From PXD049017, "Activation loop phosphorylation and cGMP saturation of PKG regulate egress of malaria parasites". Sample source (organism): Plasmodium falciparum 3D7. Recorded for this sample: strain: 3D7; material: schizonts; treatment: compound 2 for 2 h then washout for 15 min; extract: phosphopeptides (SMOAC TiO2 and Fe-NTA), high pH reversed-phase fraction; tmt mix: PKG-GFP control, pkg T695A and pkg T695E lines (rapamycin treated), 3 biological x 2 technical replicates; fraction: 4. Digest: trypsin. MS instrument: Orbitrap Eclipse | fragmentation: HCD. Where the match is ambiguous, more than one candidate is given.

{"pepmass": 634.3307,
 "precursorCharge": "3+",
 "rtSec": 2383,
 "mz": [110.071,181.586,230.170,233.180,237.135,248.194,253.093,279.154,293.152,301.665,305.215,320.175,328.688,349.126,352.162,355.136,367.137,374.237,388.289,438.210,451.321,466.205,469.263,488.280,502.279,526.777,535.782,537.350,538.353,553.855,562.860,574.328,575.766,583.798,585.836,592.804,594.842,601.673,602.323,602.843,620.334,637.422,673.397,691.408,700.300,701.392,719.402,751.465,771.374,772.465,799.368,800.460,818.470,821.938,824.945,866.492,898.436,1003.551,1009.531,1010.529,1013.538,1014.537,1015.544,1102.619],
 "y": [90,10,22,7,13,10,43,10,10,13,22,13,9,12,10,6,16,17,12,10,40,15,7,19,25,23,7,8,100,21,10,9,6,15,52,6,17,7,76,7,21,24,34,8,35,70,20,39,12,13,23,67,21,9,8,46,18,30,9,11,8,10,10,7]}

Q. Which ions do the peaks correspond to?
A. y1+ = 451.32; y2+ = 538.35; y3+ = 637.42; y4+ = 751.47; y5+ = 866.49; y6+ = 1003.55; y6++ = 502.28; y7+ = 1102.62; b3+ = 700.30; b4+ = 799.37; b5+ = 898.44; b7++ = 575.77; b2-H3PO4+ = 488.28; b3-H3PO4+ = 602.32; b4-H3PO4+ = 701.39; b5-H3PO4+ = 800.46; b6-H3PO4++ = 469.26; b7-H3PO4++ = 526.78; b8-H3PO4++ = 583.80; a4+ = 771.37; precursor-H3PO4+++ = 601.67; int(VH) = 237.14; int(HD) = 253.09; int(VHD) = 352.16; int(HDN) = 367.14; int(VHDN) = 466.21; H immonium = 110.07; cleaved tag = 305.22

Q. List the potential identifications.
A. [TMTpro]-S[Phospho]NNVVHDNVSK[TMTpro] - near certain, 99%

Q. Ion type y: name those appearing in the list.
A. y1, y2, y3, y4, y5, y6 and y7.

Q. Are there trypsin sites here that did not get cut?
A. None.

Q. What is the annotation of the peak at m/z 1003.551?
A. What appears at m/z 1003.551 is y6+, namely the last 6 residues (HDNVSK), charge 1+.